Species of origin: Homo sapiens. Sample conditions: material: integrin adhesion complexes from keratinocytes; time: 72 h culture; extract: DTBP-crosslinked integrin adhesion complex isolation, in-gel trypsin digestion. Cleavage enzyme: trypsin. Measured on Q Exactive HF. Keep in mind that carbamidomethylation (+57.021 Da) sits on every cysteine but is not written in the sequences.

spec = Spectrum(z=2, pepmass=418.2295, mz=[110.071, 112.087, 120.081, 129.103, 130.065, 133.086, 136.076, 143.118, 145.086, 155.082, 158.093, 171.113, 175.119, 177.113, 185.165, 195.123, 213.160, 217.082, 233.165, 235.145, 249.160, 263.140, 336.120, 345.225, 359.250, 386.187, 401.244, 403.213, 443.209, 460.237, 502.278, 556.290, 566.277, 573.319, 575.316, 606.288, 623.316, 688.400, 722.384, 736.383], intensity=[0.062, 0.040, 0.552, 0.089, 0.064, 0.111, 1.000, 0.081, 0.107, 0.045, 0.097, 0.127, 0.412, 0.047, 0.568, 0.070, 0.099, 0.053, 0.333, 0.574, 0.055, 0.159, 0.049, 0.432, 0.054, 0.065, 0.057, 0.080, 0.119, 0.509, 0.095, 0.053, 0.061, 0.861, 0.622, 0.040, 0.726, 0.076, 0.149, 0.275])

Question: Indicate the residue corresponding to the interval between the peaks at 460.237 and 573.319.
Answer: Gap: 113.082 | Match: leucine or isoleucine (L/I) | Residue mass: 113.084

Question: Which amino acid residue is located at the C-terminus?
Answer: R (arginine).

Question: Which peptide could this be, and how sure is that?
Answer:
1. VYLGPMR [99%]

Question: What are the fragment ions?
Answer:
y1 +R	175.119
y3 +PM	403.213
y4 +G	460.237
y5 +L	573.319
y6 +Y	736.383
b2 +VY	263.140
y1-NH3	158.093
y3-NH3	386.187
y4-NH3	443.209
y5-NH3	556.290
a2	235.145
int LG-CO	143.118
int GP	155.082
int LG	171.113
immonium R-NH3	112.087
immonium Y	136.076

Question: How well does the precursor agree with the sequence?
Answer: That is an error of +2.7 ppm, since the calculated m/z is 418.2284.

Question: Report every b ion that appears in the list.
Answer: b2.

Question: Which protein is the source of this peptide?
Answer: Inter-alpha-trypsin inhibitor heavy chain H4 (ITIH4, Q3T052, Bos taurus), residues 619 to 625.

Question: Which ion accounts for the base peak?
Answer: The m/z 136.076 peak is immonium Y, meaning the immonium ion of tyrosine.